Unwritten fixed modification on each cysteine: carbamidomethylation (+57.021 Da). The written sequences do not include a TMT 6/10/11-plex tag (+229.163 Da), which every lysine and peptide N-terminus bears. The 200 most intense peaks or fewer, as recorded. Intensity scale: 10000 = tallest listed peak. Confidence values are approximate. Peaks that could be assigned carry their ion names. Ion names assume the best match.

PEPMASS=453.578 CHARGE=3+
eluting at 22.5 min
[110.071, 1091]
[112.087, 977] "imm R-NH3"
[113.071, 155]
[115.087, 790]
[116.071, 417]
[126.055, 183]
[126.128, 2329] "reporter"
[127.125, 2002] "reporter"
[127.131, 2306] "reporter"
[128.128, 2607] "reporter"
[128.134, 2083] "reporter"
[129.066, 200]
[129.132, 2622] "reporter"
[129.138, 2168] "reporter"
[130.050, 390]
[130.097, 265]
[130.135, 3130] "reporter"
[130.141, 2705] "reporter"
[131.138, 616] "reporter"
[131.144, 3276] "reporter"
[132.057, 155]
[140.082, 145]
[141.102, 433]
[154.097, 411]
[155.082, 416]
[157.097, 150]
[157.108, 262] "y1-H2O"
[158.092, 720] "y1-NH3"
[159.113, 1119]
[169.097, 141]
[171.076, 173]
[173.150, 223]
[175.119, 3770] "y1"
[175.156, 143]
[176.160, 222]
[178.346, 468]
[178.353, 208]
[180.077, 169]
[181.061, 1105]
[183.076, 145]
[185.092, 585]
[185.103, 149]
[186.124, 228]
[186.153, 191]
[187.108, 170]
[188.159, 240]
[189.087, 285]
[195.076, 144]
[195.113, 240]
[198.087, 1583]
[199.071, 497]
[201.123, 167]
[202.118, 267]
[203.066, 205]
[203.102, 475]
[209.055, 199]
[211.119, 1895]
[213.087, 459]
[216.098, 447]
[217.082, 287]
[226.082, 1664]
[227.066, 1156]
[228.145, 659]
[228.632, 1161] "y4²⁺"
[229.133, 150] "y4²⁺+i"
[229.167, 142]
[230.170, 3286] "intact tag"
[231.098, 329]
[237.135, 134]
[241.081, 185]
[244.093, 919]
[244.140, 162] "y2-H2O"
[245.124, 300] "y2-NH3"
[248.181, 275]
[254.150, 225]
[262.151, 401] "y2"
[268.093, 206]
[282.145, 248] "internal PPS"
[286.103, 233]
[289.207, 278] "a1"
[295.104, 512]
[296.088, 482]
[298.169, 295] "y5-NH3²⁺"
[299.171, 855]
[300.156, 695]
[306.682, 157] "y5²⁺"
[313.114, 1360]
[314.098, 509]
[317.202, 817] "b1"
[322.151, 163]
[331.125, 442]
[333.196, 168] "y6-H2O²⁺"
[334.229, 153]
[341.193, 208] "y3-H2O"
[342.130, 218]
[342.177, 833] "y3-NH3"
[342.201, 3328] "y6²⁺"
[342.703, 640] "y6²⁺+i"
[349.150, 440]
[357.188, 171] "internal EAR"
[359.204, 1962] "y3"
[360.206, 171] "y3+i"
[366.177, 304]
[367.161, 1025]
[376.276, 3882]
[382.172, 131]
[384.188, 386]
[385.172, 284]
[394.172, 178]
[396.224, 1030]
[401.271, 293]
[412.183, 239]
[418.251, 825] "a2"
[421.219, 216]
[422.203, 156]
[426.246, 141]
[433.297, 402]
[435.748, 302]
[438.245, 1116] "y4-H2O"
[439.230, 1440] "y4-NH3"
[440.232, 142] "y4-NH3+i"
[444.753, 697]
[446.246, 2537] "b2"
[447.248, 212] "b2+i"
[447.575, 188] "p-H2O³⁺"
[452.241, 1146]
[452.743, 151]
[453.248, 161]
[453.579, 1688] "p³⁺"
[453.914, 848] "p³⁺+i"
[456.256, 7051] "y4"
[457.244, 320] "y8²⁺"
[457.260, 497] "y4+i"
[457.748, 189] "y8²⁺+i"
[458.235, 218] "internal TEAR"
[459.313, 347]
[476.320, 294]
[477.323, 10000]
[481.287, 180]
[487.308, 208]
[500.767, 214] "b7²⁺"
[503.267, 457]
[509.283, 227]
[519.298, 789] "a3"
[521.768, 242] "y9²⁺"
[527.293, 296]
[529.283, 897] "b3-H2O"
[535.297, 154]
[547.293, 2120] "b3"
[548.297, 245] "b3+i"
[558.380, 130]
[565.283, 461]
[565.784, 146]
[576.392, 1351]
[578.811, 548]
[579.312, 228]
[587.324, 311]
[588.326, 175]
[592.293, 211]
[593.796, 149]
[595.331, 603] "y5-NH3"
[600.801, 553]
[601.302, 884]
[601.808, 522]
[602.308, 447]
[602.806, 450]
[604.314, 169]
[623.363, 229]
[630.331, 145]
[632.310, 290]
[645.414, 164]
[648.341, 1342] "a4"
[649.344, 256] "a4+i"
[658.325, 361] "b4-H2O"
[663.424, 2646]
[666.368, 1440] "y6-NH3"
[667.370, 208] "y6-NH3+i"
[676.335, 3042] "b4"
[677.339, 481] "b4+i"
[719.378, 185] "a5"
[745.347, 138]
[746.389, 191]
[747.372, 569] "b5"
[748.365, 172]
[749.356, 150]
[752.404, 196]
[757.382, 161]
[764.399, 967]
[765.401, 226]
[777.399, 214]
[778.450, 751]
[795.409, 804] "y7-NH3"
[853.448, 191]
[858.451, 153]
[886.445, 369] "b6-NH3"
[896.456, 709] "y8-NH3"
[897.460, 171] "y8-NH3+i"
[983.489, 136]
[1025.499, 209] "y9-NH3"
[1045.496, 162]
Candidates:
* SETEARPPSR 99%
PTMs: only the fixed ones | Explained intensity: 54% | Backbone bonds with an ion: 9 of 9 | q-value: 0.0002 | Neutral mass: 1357.712 Da | Order not fixed by the main ion series: none

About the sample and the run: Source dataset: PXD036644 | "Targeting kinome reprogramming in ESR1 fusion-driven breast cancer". Species listed for the study: Homo sapiens and Mus musculus. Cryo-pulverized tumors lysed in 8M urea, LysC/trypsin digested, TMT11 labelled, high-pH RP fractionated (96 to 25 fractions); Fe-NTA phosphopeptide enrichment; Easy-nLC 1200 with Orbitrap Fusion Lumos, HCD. Sample conditions: material: patient-derived xenograft tumor; clinical group: ER-positive breast cancer; fraction: 05. Peptides were generated by digestion with trypsin. Peptides were fragmented with HCD.